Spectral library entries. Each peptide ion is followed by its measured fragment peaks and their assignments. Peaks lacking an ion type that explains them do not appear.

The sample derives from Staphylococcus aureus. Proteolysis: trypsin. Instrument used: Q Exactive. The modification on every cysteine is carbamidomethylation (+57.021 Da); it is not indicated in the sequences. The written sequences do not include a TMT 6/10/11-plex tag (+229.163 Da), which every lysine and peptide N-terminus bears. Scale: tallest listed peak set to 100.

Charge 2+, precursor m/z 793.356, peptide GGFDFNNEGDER
102.06 4 imm(E)
112.09 5 imm(R-NH3)
120.08 6 imm(F)
158.09 5 y1-NH3
175.12 35 y1
230.17 30 intact tag
259.20 3 a1
286.15 5 y2-H2O
287.19 6 b1
304.16 100 y2
344.21 6 b2
459.18 3 y4-NH3
463.29 8 a3
476.21 11 y4
491.28 8 b3
605.25 2 y5
606.31 55 b4
702.27 4 y6-NH3
719.29 3 y6
725.38 3 a5
753.38 11 b5
784.35 3 parent-H2O++
816.31 3 y7-NH3
833.34 3 y7
839.42 3 a6
867.42 13 b6
953.47 2 a7
963.38 2 y8-NH3
980.40 30 y8
981.47 10 b7
1082.51 5 a8
1095.43 5 y9
1110.50 9 b8
1167.52 3 b9
1265.53 5 b10-NH3
1282.55 28 b10
1299.53 4 y11
Estimated confidence: 0.99

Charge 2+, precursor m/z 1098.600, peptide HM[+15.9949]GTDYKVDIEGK
230.17 100 intact tag
339.23 55 a1
367.23 41 b1
376.28 14 y1
433.30 52 y2
450.27 14 b2-CH4SO
514.26 7 b2
562.34 19 y3
675.42 61 y4
723.36 40 b5-CH4SO
735.42 7 internal-DYKV
787.36 16 b5
790.45 19 y5
889.52 11 y6
1066.60 72 parent-CH4SO++
1243.68 10 b7-CH4SO
1409.84 37 y8
1457.78 33 b9-CH4SO
1521.78 13 b9
1682.94 7 y11
1699.91 11 b11-CH4SO
1700.91 14 b11-CH4SO M+1
1765.97 7 y12-CH4SO
Estimated confidence: 0.99

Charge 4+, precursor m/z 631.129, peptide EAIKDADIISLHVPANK
102.06 6 imm(E)
110.07 100 imm(H)
141.10 4 internal-PA-CO
169.10 4 internal-PA
209.14 4 internal-HV-CO
223.16 2 internal-LH-CO
229.12 1 internal-DI
230.17 25 intact tag
237.13 3 internal-HV
251.15 2 internal-LH
359.21 1 b1
376.28 19 y1
430.25 1 b2
490.32 13 y2
561.36 13 y3
640.40 1 y4-H2O
657.89 32 b8++
658.41 97 y4
757.48 5 y5
900.59 3 b4
1015.62 10 b5
1201.68 53 b7
1399.86 2 a9
1427.85 23 b9
1496.87 55 b10-H2O
1514.88 40 b10
1599.97 5 a11
1609.96 25 b11-H2O
1627.97 11 b11
1737.04 3 a12
1765.03 3 b12
Estimated confidence: 0.99